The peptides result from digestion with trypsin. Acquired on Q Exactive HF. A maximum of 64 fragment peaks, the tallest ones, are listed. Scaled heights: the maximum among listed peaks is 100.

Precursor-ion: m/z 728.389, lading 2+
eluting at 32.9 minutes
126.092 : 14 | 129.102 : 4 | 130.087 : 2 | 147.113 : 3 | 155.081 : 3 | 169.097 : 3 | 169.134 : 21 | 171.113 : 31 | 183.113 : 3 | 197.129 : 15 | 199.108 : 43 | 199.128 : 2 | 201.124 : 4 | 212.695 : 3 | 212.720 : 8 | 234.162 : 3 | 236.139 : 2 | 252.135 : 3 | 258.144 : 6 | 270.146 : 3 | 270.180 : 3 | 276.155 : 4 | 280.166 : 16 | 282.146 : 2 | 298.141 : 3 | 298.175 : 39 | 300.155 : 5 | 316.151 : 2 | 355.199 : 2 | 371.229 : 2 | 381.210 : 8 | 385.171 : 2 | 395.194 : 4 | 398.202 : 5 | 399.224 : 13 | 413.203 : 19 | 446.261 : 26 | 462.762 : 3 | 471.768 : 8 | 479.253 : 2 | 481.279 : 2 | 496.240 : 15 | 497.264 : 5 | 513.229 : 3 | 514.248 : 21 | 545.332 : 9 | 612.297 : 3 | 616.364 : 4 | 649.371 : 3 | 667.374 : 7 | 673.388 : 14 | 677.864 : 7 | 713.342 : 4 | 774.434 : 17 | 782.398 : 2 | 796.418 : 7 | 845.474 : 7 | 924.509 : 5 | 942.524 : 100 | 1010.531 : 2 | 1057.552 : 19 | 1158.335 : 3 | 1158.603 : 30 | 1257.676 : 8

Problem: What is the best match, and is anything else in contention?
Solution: {"TPVTDPATGAVK(ac)EK": "very high"}

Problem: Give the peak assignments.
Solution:
- immonium K(ac)-NH3, 126.092
- y1-H2O, 129.102
- y1-NH3, 130.087
- y1, 147.113
- int(PA), 169.097
- int(PV-CO), 169.134
- a2, 171.113
- int(VT-H2O), 183.113
- int(PV), 197.129
- b2, 199.108
- int(VT), 201.124
- int(PAT-H2O), 252.135
- y2-H2O, 258.144
- int(PAT), 270.146
- a3, 270.180
- y2, 276.155
- b3-H2O, 280.166
- int(K(ac)E-H2O), 282.146
- int(VTD-H2O), 298.141
- b3, 298.175
- int(K(ac)E), 300.155
- int(VTD), 316.151
- a4, 371.229
- b4-H2O, 381.210
- int(TDPA), 385.171
- int(PATGA), 398.202
- b4, 399.224
- int(PVTD), 413.203
- y3, 446.261
- y9-H2O++, 462.762
- y9++, 471.768
- b5-H2O, 496.240
- b5, 514.248
- y4, 545.332
- y5, 616.364
- y6, 673.388
- y13++, 677.864
- y7, 774.434
- y8, 845.474
- y9-H2O, 924.509
- y9, 942.524
- y10, 1057.552
- y11, 1158.603
- y12, 1257.676